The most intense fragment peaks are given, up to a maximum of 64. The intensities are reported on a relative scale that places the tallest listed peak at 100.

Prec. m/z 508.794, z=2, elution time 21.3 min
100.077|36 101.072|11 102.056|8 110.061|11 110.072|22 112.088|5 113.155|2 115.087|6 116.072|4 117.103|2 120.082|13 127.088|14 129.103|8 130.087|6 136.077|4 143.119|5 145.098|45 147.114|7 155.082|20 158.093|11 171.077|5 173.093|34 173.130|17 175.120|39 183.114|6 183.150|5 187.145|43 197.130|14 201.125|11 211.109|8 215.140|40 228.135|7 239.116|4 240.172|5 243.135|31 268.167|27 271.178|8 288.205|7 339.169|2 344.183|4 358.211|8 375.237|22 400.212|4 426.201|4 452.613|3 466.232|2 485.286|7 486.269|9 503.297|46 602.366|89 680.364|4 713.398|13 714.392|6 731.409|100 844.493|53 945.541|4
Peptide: ATLEVQSLR
Chance of being right: 99%
Theoretical neutral mass: 1015.5662 Da
Bonds covered: 8 of 8
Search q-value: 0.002
Termini: one end was not made by the enzyme
Order not fixed by the main ion series: none
Marked peaks:
- y1, 175.120
- y2, 288.205
- y3, 375.237
- y4, 503.297
- y5, 602.366
- y6, 731.409
- y7, 844.493
- y8, 945.541
- b2, 173.093
- y1-17, 158.093
- y2-17, 271.178
- y3-17, 358.211
- y4-18, 485.286
- y4-17, 486.269
- y6-18, 713.398
- b2-18, 155.082
- b3-18, 268.167
- a2, 145.098
- int(SL-28), 173.130
- int(SL-18), 183.114
- int(TL-28), 187.145
- int(TL-18), 197.130
- int(SL), 201.125
- int(TL), 215.140
- int(VQ), 228.135
- int(LE), 243.135
- int(TLE), 344.183
- immonium Q, 101.072
- immonium E, 102.056
- immonium R-17, 112.088

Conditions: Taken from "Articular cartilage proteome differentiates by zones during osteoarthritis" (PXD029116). The sample material stems from Homo sapiens. The sample: material: articular cartilage; extract: middle zone. Protein digestion was performed with trypsin. Instrument used: Q Exactive.